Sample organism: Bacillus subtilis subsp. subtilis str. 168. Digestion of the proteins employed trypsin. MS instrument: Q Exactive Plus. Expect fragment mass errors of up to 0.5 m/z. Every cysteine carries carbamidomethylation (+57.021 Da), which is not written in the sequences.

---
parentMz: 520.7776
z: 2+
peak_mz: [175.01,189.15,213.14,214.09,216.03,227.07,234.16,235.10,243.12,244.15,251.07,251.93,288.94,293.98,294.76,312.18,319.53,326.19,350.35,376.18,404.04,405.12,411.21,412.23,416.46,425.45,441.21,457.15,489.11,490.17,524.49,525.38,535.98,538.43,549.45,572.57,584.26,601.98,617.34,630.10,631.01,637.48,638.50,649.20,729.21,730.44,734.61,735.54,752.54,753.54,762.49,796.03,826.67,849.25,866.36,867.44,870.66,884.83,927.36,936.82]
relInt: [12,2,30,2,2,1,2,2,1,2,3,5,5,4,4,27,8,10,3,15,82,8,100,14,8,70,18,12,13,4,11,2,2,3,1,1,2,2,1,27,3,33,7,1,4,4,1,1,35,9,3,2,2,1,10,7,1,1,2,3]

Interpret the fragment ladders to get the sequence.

Precursor m/z 520.7776, charge 2+, neutral mass 1039.541 Da.

The y series is read from the C-terminus and starts from water plus a proton (19.018):
y1 175.01: +155.99 = R
y2 312.18: +137.17 = H
y3 411.21: +99.03 = V
y4 524.49: +113.28 = L/I
y5 637.48: +112.99 = L/I
y6 752.54: +115.06 = D
Remainder from the last y ion to MH+: 288.01 = perhaps C(+57.02) + K/Q (order unknown)

b ions: N-terminus first, starting mass one proton (1.007):
b2 288.94: +287.93 = perhaps C(+57.02) + K/Q (order unknown)
b3 404.04: +115.10 = D
b5 630.10: +226.06 = perhaps E + P, or L/I + L/I (order unknown)
b6 729.21: +99.11 = V
b7 866.36: +137.15 = H
From the final b ion to the full peptide (MH+, water subtracted): 156.18 = R

Putting the steps together: <287.93>DLLVHR. This is not a full sequence. Leu and Ile weigh the same, so both are written L.

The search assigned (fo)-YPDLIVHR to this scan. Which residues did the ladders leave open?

287.93 = (fo)-YP (calculated 288.111)
Peptide mass: 1039.545 Da (calculated).

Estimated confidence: 90%
Matched peaks: y1 = 175.01 | b2 = 288.94 | y2-18 = 293.98 | y2 = 312.18 | y5^2+ = 319.53 | a3 = 376.18 | b3 = 404.04 | b3 isotope = 405.12 | y3 = 411.21 | y3 isotope = 412.23 | y7-18^2+ = 416.46 | y7^2+ = 425.45 | a4 = 489.11 | y4 = 524.49 | y4 isotope = 525.38 | b5 = 630.10 | b5 isotope = 631.01 | y5 = 637.48 | y5 isotope = 638.50 | b6 = 729.21 | y6 = 752.54 | y6 isotope = 753.54 | b7 = 866.36 | b7 isotope = 867.44